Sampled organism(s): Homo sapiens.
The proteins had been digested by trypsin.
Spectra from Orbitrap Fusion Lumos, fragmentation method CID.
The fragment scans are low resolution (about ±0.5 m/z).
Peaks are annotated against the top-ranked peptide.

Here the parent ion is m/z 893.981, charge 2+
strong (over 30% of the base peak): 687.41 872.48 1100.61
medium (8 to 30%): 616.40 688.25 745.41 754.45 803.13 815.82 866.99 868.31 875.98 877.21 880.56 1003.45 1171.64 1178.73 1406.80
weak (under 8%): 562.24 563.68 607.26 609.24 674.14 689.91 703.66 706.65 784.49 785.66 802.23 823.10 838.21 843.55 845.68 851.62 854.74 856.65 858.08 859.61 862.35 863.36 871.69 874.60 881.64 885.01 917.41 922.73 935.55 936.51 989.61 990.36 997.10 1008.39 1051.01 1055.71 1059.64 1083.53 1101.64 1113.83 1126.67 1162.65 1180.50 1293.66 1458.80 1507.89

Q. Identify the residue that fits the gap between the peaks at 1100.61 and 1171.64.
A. Subtraction gives 71.03, which matches the residue mass of alanine (A) (71.04).

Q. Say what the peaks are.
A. b4 at 687.41; y10 at 1100.61; b9 at 1178.73; y11 at 1171.64; b3 at 616.40; y9 at 1003.45; b11 at 1406.80; b4 13C at 688.25; y10-NH3 at 1083.53; b12 at 1507.89; precursor-H2O^2 at 885.01; y10 13C at 1101.64; y5 at 609.24; b5 at 784.49; b10 at 1293.66; y13 at 1458.80

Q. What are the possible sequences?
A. (tmt)-VTWAPPPSIDLTNF
Match confidence: confident, 99%

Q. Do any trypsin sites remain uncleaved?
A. No.